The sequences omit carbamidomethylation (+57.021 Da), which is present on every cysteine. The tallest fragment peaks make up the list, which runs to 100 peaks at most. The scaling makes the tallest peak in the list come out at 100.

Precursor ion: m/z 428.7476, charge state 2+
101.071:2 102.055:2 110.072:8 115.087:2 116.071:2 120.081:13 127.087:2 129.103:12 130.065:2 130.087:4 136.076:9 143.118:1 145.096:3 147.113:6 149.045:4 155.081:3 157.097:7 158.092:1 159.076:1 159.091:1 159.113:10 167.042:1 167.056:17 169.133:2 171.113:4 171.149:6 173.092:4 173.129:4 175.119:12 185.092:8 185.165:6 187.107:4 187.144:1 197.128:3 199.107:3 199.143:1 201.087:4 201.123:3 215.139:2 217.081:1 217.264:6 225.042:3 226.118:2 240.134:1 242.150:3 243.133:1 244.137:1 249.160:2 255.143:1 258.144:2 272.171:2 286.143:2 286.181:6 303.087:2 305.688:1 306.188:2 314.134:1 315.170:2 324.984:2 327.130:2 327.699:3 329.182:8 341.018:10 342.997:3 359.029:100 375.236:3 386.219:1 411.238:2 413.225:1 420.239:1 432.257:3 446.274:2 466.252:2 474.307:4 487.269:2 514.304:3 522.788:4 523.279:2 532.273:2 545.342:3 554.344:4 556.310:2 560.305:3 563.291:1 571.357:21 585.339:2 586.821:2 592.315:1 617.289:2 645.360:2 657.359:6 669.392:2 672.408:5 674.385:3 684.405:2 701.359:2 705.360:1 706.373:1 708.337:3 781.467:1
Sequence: SPTPVLSR (95%)
Mods: none
Mass error: -0.9 ppm
Intensity explained: 17%
Protein match: Isoform 12 of Sorbin and SH3 domain-containing protein 1 (SORBS1, Q9BX66-12)
Location: 710-717
Measured neutral mass: 855.481 Da
Annotation: 157.097 = a2, 158.092 = y1-NH3, 175.119 = y1, 185.092 = b2, 244.137 = y2-H2O, 258.144 = a3, 286.143 = b3, 286.181 = y5^2, 327.699 = y6-H2O^2, 375.236 = y3, 420.239 = parent-NH3^2, 474.307 = y4, 571.357 = y5, 672.408 = y6
Likely also present: SPEIISGR [z=2] - 314.134 = b3, 432.257 = y4, 545.342 = y5, 674.385 = y6

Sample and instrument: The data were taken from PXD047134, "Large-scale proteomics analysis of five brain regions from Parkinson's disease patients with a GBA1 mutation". Sample species: Homo sapiens. Experimental condition: material: brain tissue; clinical group: idiopathic Parkinson's disease. For digestion, trypsin was used. Acquisition: HCD on Q Exactive HF.